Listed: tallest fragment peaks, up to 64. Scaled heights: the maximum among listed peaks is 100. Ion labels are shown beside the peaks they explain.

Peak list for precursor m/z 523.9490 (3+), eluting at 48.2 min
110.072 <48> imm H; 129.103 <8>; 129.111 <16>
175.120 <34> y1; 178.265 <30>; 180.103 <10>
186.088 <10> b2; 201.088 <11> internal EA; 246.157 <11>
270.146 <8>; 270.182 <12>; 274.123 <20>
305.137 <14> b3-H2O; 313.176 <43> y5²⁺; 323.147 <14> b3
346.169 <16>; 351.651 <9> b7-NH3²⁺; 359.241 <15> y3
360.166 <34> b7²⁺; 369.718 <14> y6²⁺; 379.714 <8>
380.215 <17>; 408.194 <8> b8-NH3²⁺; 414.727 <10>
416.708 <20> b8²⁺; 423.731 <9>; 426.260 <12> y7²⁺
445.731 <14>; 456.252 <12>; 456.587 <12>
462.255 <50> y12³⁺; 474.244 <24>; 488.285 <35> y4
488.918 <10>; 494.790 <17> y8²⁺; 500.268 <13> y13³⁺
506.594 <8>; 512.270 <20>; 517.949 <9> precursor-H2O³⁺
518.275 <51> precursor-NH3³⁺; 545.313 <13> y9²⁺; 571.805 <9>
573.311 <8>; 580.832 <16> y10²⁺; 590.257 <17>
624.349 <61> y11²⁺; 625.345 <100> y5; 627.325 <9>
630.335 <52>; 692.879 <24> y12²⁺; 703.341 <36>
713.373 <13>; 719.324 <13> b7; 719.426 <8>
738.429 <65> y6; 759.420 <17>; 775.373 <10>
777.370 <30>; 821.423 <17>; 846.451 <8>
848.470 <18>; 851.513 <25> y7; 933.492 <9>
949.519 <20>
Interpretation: ANHSATHLLHEALR (99%)
Modified residues: none
Monoisotopic mass: 1568.8172 Da
Precursor error: +5.1 ppm
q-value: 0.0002
Source protein: Alanine--tRNA ligase (alaS, Q2K7T4)
Position in protein: 560-573
Protein's organism: Rhizobium etli
Order taken from the database: A12-L13
Probable co-eluting peptide: GVIM[Oxidation]GVANNR, charge 2, m/z 523.78; its peaks: 270.182: b3; 474.244: b5; 573.311: b6; 630.335: y6; 777.370: y7

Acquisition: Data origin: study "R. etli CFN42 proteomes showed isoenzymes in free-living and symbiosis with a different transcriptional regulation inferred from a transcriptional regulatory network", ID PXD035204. Sample source (organism): Rhizobium etli CFN 42. Sample details: strain: CFN42; material: bacteroids from root nodules; setting: symbiosis with Phaseolus vulgaris; time: 18 days post-inoculation. Protease used: trypsin. Which instrument and fragmentation? LTQ and HCD.